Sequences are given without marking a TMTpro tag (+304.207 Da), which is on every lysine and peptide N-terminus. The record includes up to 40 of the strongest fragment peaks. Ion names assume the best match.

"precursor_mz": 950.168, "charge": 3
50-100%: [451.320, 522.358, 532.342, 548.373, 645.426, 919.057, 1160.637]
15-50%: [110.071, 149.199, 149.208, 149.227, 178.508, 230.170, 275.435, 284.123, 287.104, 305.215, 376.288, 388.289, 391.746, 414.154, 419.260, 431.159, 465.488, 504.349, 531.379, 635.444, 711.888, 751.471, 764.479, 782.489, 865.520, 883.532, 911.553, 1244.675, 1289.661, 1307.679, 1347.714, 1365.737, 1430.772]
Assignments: y1+ +K at 451.320 | y2+ +A at 522.358 | y3+ +L at 635.444 | y4+ +E at 764.479 | y5+ +F at 911.553 | b1+ +N at 419.260 | b2+ +I at 532.342 | b3+ +I at 645.426 | b4+ +H at 782.489 | b4++ at 391.746 | b5+ +T at 883.532 | b7+ +YN at 1160.637 | b8+ +M(+15.99) at 1307.679 | b5-H2O+ at 865.520 | b8-H2O+ at 1289.661 | a2+ at 504.349 | int(PDA) at 284.123 | int(PDAM(+15.99)) at 431.159 | immonium H at 110.071 | tag ion at 305.215
Peptide call: NIIHTYNM(+15.99)LPDAM(+15.99)SFELAK
Confidence: 0.99
Elemental formula: C115[13C]14H204N26[15N]4O37S2; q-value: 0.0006; Protein: Nebulin (Neb, A0A571BF58); Species: Mus musculus; Observed mass: 2847.482 Da; Order not shown by the fragments: Y6-N7, L9-S14

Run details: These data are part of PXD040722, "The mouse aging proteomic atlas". Source species: Mus musculus. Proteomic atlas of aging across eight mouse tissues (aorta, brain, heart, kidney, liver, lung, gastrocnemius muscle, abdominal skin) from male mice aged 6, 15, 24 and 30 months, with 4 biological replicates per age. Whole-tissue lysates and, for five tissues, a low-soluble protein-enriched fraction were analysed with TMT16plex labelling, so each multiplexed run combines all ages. Experimental condition: strain: C57BL/6J; genotype: wild type; mixed in run: ages 6, 15, 24 and 30 months. Digestion: trypsin. Which instrument? Orbitrap Fusion Lumos.